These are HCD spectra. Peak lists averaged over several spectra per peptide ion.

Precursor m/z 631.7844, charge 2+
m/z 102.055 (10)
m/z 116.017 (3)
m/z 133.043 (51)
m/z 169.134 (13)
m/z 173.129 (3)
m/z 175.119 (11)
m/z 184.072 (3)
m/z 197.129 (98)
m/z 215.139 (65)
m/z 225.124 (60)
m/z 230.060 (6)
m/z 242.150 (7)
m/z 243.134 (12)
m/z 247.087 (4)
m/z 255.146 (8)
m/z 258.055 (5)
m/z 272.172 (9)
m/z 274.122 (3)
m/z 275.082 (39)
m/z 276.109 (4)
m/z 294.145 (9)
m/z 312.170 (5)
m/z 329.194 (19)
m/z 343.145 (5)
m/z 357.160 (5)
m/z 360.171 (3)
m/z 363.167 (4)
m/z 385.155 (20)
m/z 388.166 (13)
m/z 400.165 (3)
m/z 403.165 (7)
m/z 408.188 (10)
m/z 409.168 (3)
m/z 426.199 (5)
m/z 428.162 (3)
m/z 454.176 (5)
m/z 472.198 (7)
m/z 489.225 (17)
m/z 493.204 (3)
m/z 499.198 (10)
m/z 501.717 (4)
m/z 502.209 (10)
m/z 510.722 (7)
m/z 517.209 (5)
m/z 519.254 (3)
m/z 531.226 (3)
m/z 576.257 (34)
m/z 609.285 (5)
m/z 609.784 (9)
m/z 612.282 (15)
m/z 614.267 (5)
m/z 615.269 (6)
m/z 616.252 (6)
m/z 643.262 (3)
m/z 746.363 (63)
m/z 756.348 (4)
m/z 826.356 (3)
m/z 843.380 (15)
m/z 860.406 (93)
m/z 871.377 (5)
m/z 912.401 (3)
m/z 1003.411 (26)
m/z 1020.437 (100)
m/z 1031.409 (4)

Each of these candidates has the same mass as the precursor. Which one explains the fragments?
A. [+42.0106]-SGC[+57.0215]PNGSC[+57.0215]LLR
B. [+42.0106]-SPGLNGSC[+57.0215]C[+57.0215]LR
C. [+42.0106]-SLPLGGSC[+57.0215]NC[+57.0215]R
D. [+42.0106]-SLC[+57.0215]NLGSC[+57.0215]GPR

Candidate D: [+42.0106]-SLC[+57.0215]NLGSC[+57.0215]GPR. Number of matched b and y ions: 1 for A, 1 for B, 4 for C and 12 for D.

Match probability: 99%
Peak labels:
y(9): 1020.437
y(8): 860.406
a(2): 215.139
y(7): 746.363
b(2)-H2O: 225.124
immonium C(cam): 133.043
int C[+57.0215]N: 275.082
y(5): 576.257
y(9)-NH3: 1003.411
b(3)-H2O: 385.155
y(3): 329.194
y(4): 489.225
y(8)-NH3: 843.380
b(5)-H2O: 612.282
int LC[+57.0215]N: 388.166
b(2): 243.134
y(1): 175.119
y(9)-NH3^2+: 502.209
b(4)-H2O: 499.198
a(1): 102.055
y(2): 272.172
y(2)-NH3: 255.146
y(9)^2+: 510.722
y(4)-NH3: 472.198
b(3): 403.165
y(6)-H2O: 615.269
y(6)-NH3: 616.252
y(3)-NH3: 312.170
b(4): 517.209
int C[+57.0215]N-CO: 247.087
y(9)-H2O^2+: 501.717
int LC[+57.0215]: 274.122